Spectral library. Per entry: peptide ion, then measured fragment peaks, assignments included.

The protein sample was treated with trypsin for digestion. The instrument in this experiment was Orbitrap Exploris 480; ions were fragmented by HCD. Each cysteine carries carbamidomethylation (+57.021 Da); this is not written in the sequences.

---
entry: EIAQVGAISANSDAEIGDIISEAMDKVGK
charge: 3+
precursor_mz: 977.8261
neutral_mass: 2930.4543
mz_values: [129.1021, 183.0764, 197.1283, 200.1028, 200.1371, 204.1342, 215.1387, 225.1230, 228.1340, 242.1493, 243.1334, 244.1335, 254.1493, 268.1649, 296.1599, 299.1708, 303.2024, 311.1705, 313.1860, 314.1689, 331.1971, 339.1646, 356.1929, 424.2149, 428.2100, 431.2970, 442.2276, 475.1754, 496.2778, 513.3040, 523.2862, 541.2979, 546.3214, 580.3073, 669.3560, 675.2534, 677.3657, 748.4009, 761.3506, 782.4438, 788.3346, 877.4412, 916.4028, 964.4746, 996.4819, 1032.0037, 1075.5201, 1077.5543, 1132.0625, 1159.5682, 1167.5769, 1187.5745, 1190.6447, 1196.0833, 1245.6221, 1305.6700, 1345.6748, 1362.6917, 1475.7720, 1604.8168, 1675.8578, 1790.8889, 1877.9260, 1991.9753]
intensity_values: [16, 10, 15, 98, 12, 29, 87, 13, 20, 9, 48, 9, 10, 12, 40, 15, 19, 9, 34, 20, 17, 15, 9, 32, 11, 22, 42, 10, 10, 10, 17, 25, 17, 12, 16, 12, 17, 27, 9, 9, 12, 16, 10, 64, 15, 14, 44, 45, 19, 13, 11, 13, 27, 48, 23, 15, 10, 100, 41, 21, 19, 12, 11, 10]
ann: ["y1-18", null, null, "internal AQ", "internal QV-28", "y2", "a2", "b2-18", "internal QV", "internal GAI", "b2", null, null, null, "b3-18", "internal AQV", "y3", null, "internal IAQ", "b3", null, null, "internal AQVG", "b4-18", null, "y4", "b4", null, null, "a5", "b5-18", "b5", "y5", "b6-18", "b7", null, "y6", "y7", null, "b8", null, "y8", null, "y9", "y19^2+", "y20^2+", "y21^2+", "y10", "y22^2+", null, "y23^2+", "y24-17^2+", "y11", "y24^2+", "y25^2+", "y12", "y13-17", "y13", "y14", "y15", "y16", "y17", "y18", "y19"]
Match confidence: 0.99